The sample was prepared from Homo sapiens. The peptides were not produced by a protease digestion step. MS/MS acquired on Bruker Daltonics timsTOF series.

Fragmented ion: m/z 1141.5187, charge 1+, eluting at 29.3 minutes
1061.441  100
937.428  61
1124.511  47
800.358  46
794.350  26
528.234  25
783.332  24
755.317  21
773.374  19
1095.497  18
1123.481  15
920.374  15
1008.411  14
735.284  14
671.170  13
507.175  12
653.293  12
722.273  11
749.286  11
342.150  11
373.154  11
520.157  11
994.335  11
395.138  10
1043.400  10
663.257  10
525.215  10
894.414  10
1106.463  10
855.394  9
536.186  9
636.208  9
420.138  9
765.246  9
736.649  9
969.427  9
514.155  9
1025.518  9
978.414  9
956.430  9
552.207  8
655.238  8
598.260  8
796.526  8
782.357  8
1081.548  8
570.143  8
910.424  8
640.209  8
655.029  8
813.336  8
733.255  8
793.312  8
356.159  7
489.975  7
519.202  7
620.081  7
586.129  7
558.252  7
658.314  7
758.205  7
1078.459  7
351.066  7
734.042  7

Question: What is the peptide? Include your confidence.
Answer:
- ATNVNNWHW | very high, 99%

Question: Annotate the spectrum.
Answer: b8 937.428, parent-NH3 1124.511, b7 800.358, y3 528.234, b7-NH3 783.332, parent-H2O 1123.481, b8-NH3 920.374, y2 342.150, y6 855.394, y7 969.427, b7-H2O 782.357

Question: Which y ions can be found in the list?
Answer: y2, y3, y6 and y7.